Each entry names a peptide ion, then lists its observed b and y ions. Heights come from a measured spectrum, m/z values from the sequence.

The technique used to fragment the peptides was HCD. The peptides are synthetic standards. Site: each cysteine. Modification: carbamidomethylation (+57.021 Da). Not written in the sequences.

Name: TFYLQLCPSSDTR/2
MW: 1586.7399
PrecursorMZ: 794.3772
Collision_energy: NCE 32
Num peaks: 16
175.12 12 y1
249.12 82 b2
276.17 72 y2
412.19 51 b3
478.23 6 y4
525.27 8 b4
532.25 5 y9 2+
565.26 5 y5
653.33 7 b5
662.31 100 y6
766.41 8 b6
822.34 88 y7
935.43 84 y8
1063.48 67 y9
1176.57 37 y10
1339.63 25 y11

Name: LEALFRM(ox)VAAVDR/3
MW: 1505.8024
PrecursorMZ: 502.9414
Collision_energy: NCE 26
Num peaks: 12
175.12 3 y1
243.13 20 b2
314.17 6 b3
389.21 2 y3
439.23 2 b7 2+
460.25 6 y4
467.25 3 y8 2+
531.29 5 y5
540.78 13 y9 2+
597.33 13 y10 2+
632.85 100 y11 2+
697.37 32 y12 2+

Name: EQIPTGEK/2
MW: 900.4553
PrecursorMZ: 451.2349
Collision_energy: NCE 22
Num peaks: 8
258.11 9 b2
266.14 6 y5 2+
322.68 3 y6 2+
333.18 2 y3
371.19 3 b3
434.22 3 y4
531.28 100 y5
644.36 15 y6

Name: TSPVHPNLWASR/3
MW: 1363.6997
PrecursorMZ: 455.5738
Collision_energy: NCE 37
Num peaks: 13
175.12 20 y1
189.09 17 b2
262.15 5 y2
333.19 27 y3
422.23 5 y7 2+
490.76 9 y8 2+
519.27 22 y4
588.82 2 y10 2+
632.35 13 y5
746.39 16 y6
843.45 100 y7
980.51 9 y8
1079.57 3 y9

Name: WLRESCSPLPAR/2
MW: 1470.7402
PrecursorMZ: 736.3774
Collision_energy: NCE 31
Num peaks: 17
175.12 100 y1
300.17 12 b2
343.21 39 y3
456.27 19 b3
460.21 6 b7 2+
508.73 4 b8 2+
553.35 32 y5
585.31 13 b4
586.80 18 y10 2+
640.38 16 y6
643.34 11 y11 2+
800.41 10 y7
887.44 35 y8
919.41 24 b7
1016.48 49 y9
1129.55 69 b9
1297.64 31 b11

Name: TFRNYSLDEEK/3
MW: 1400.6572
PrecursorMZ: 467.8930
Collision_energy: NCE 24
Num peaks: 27
147.11 8 y1
203.12 2 b3 2+
249.12 5 b2
260.14 2 b4 2+
260.62 3 y4 2+
276.16 20 y2
317.16 11 y5 2+
341.67 14 b5 2+
360.67 4 y6 2+
385.19 25 b6 2+
405.20 13 y3
405.22 3 b3
441.73 4 b7 2+
442.21 3 y7 2+
499.24 5 b8 2+
519.27 19 b4
520.22 100 y4
563.76 2 b9 2+
577.28 60 y9 2+
633.31 100 y5
650.81 59 y10 2+
682.33 20 b5
720.34 51 y6
769.36 28 b6
882.45 2 b7
883.40 1 y7
997.47 2 b8

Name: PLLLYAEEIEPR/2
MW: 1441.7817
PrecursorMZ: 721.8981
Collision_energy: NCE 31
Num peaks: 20
175.12 2 y1
211.14 100 b2
272.17 42 y2
324.23 99 b3
401.21 9 y3
437.31 28 b4
503.75 2 y8 2+
514.30 12 y4
600.38 8 b5
643.34 13 y5
671.41 3 b6
772.38 26 y6
800.46 3 b7
843.42 63 y7
929.50 3 b8
1006.48 92 y8
1042.58 2 b9
1119.57 52 y9
1232.65 45 y10
1345.74 7 y11

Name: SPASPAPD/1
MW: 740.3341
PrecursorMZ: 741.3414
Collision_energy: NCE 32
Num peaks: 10
185.09 9 b2
231.10 100 y2
256.13 32 b3
302.13 7 y3
343.16 30 b4
399.19 36 y4
440.21 5 b5
486.22 13 y5
511.25 30 b6
654.31 2 y7